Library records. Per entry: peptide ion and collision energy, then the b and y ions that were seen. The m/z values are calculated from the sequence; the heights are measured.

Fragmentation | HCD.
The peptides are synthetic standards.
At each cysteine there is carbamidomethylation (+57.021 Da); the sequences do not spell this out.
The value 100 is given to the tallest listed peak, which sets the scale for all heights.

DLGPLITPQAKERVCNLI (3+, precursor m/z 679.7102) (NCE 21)
[
132.102/9 "y1"
229.118/28 "b2"
245.186/2 "y2"
286.140/12 "b3"
383.193/2 "b4"
496.277/5 "b5"
609.361/7 "b6"
664.361/9 "y11++"
710.408/2 "b7"
714.885/37 "y12++"
771.427/25 "y13++"
827.969/10 "y14++"
839.951/9 "b15++"
876.495/34 "y15++"
896.972/6 "b16++"
905.006/100 "y16++"
953.514/9 "b17++"
]

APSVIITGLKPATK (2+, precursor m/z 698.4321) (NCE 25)
[
147.113/14 "y1"
169.097/11 "b2"
248.160/8 "y2"
256.129/10 "b3"
355.198/42 "b4"
416.250/74 "y4"
464.795/4 "y9++"
468.282/51 "b5"
521.337/21 "y10++"
544.345/21 "y5"
570.871/16 "y11++"
581.366/29 "b6"
614.387/27 "y12++"
625.379/4 "b13++"
657.429/11 "y6"
662.914/43 "y13++"
682.413/17 "b7"
714.451/54 "y7"
739.435/9 "b8"
815.499/96 "y8"
852.519/22 "b9"
928.583/100 "y9"
980.614/18 "b10"
1041.667/79 "y10"
1140.735/7 "y11"
1148.704/7 "b12"
1227.767/23 "y12"
1249.751/10 "b13"
]

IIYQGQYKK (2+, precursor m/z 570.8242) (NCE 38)
[
147.113/9 "y1"
227.175/35 "b2"
275.208/19 "y2"
376.208/1 "y6++"
390.239/2 "b3"
438.271/27 "y3"
457.740/8 "y7++"
514.282/2 "y8++"
566.330/4 "y4"
623.351/61 "y5"
751.410/20 "y6"
914.473/100 "y7"
1027.557/19 "y8"
]

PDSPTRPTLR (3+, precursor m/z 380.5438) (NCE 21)
[
175.119/2 "y1"
213.087/12 "b2"
300.119/3 "b3"
327.664/3 "b6++"
420.756/16 "y7++"
464.272/72 "y8++"
486.303/4 "y4"
521.786/100 "y9++"
]

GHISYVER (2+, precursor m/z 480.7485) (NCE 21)
[
175.119/5 "y1"
195.088/99 "b2"
304.162/2 "y2"
308.172/47 "b3"
395.204/8 "b4"
403.230/5 "y3"
452.238/13 "y7++"
558.267/2 "b5"
566.293/12 "y4"
653.325/96 "y5"
657.336/3 "b6"
766.409/100 "y6"
786.378/4 "b7"
]

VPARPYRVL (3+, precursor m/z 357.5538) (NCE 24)
[
132.102/1 "y1"
437.767/11 "y7++"
486.293/100 "y8++"
]

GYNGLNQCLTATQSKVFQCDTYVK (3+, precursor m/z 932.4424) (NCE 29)
[
147.113/26 "y1"
221.092/24 "b2"
246.181/17 "y2"
335.135/22 "b3"
392.156/36 "b4"
409.245/13 "y3"
510.292/40 "y4"
747.342/18 "b7"
785.350/19 "y6"
802.393/31 "y13++"
837.911/37 "y14++"
888.435/79 "y15++"
913.408/32 "y7"
944.977/55 "y16++"
1024.993/77 "y17++"
1060.477/60 "y8"
1089.022/32 "y18++"
1146.043/100 "y19++"
1159.545/36 "y9"
1202.585/21 "y20++"
1231.096/32 "y21++"
1287.640/12 "y10"
1374.672/23 "y11"
1674.816/14 "y14"
]

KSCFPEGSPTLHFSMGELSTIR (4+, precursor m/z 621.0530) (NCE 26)
[
175.119/9 "y1"
238.645/5 "y4++"
288.203/7 "y2"
295.187/11 "y5++"
310.647/8 "b5++"
375.168/8 "b6++"
376.165/4 "b3"
389.251/22 "y3"
403.679/8 "b7++"
447.195/10 "b8++"
476.283/81 "y4"
523.233/38 "b4"
530.277/26 "y14+++"
589.367/31 "y5"
621.309/63 "y17+++"
639.319/7 "y11++"
653.660/8 "y18+++"
695.861/3 "y12++"
698.320/6 "b19+++"
744.851/6 "b13++"
746.385/10 "y13++"
749.329/16 "b6"
775.431/13 "y7"
788.367/13 "b14++"
794.911/100 "y14++"
806.350/24 "b7"
838.427/12 "y15++"
853.887/8 "b15++"
866.938/39 "y16++"
882.398/19 "b16++"
893.382/17 "b8"
931.459/8 "y17++"
946.919/92 "b17++"
979.986/3 "y18++"
993.503/4 "y9"
1003.461/12 "b18++"
1140.572/6 "y10"
]

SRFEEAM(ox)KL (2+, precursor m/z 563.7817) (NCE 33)
[
132.102/4 "y1"
244.140/5 "b2"
260.197/43 "y2"
325.151/3 "b5++"
360.669/7 "b6++"
391.209/3 "b3"
407.232/5 "y3"
434.187/3 "b7++"
478.269/5 "y4"
498.234/3 "b8++"
520.251/19 "b4"
607.312/3 "y5"
649.294/59 "b5"
720.331/100 "b6"
867.367/87 "b7"
883.423/4 "y7"
995.461/4 "b8"
]